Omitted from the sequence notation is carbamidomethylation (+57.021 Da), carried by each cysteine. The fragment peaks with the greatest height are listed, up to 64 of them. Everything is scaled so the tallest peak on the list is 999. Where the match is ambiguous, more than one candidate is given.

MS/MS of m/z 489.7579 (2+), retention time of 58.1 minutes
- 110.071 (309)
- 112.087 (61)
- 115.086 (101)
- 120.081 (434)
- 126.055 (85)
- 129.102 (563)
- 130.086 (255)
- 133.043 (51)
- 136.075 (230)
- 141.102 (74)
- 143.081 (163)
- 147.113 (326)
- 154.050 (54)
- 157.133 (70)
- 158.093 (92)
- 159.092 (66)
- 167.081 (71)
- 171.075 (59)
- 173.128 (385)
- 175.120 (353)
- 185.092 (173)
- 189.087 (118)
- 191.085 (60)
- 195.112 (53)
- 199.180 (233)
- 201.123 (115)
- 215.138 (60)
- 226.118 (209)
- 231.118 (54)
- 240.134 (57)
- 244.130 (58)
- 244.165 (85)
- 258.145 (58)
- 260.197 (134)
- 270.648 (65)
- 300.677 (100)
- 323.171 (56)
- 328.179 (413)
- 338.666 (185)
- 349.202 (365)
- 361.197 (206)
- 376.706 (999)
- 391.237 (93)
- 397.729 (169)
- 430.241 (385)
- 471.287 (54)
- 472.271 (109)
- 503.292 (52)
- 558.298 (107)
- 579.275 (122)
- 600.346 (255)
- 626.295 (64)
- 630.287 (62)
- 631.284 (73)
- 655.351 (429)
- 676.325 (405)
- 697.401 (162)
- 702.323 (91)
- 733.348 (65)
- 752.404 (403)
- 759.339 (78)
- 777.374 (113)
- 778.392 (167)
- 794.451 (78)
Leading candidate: SLSDLTSQK
Conf.: 90%
PTMs: none
Formula: C40H71N11O17
Mass error: -1.7 ppm
Backbone bonds with an ion: 2 of 8
Measured neutral mass: 977.501 Da
Stretches of unproven order: S1-L2, S3-Q8
Ion assignments: 147.113 y1, 778.392 y7, 201.123 b2, 129.102 y1-H2O, 130.086 y1-NH3, 258.145 y2-NH3, 173.128 a2

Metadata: The sample is from Mus musculus. The digesting enzyme was trypsin. Instrument = Orbitrap Exploris 480; fragmentation = HCD.